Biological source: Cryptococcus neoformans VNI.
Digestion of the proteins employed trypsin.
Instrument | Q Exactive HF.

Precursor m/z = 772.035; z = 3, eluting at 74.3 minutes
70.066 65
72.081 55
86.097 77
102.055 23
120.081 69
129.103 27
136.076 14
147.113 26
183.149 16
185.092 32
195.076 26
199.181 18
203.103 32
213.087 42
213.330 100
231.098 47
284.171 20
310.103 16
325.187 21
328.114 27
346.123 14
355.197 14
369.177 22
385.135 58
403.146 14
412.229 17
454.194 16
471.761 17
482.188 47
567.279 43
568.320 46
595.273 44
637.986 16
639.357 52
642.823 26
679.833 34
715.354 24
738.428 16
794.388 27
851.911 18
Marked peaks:
147.113	y1 +K
284.171	y2 +H
412.229	y3 +Q
568.320	y5 +GV
639.357	y6 +A
738.428	y7 +V
471.761	y9^2 +GF
679.833	y14^2
715.354	y15^2 +A
794.388	y17^2 +SA
231.098	b2 +ET
346.123	b3 +D
403.146	b4 +G
129.103	y1-H2O
213.087	b2-H2O
328.114	b3-H2O
385.135	b4-H2O
482.188	b5-H2O
595.273	b6-H2O
102.055	a1
203.103	a2
325.187	internal-PLN
70.066	immonium P
72.081	immonium V
86.097	immonium L/I
120.081	immonium F
Candidate: ETDGPLNSAAGGC[+57.0215]AAGFVAGVQHK
Reliability: high, 99%
Other candidates: none in contention
Modified residues: carbamidomethylation on C13; Monoisotopic mass: 2313.0808 Da; Share of listed intensity explained: 71%; Source protein: Uncharacterized protein (CNAG_04612, J9VT22); Protein positions: 102-125